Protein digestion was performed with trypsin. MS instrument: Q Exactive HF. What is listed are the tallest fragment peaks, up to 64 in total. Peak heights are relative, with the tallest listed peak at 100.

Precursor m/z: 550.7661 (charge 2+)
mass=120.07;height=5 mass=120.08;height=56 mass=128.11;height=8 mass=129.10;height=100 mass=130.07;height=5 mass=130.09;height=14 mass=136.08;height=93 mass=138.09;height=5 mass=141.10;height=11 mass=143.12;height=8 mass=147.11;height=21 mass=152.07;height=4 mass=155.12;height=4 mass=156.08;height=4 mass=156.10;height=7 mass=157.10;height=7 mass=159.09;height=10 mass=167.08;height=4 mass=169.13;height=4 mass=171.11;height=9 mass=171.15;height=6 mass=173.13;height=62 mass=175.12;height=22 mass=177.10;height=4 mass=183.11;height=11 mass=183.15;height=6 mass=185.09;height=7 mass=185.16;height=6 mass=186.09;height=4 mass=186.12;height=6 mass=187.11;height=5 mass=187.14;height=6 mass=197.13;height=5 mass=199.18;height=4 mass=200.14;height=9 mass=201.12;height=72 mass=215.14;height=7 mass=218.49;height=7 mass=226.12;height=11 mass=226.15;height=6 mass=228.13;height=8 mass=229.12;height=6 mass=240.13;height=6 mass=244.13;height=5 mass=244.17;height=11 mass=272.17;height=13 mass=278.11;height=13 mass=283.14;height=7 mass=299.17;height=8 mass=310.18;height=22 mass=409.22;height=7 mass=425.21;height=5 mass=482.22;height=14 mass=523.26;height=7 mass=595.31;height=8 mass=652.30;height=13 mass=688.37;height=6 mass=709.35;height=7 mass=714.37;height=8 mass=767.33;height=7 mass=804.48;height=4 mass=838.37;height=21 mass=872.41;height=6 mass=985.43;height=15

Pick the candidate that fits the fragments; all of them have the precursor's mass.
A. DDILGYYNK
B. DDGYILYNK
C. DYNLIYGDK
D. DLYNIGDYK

Answer D: DLYNIGDYK. Looking at matched b and y ions, we get 1 for A, 1 for B, 3 for C and 8 for D.

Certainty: 0.99
Matched peaks:
| m/z | ion |
|---|---|
| 147.11 | y1 |
| 310.18 | y2 |
| 425.21 | y3 |
| 482.22 | y4 |
| 595.31 | y5 |
| 709.35 | y6 |
| 872.41 | y7 |
| 229.12 | b2 |
| 129.10 | y1-H2O |
| 130.09 | y1-NH3 |
| 201.12 | a2 |
| 136.08 | Imm-Y |
Likely co-fragmented peptide: SIYGDKFADENFSR, charge 3, m/z 550.26; its peaks: y1 175.12, y3 409.22, y4 523.26, y5 652.30, y6 767.33, y8 985.43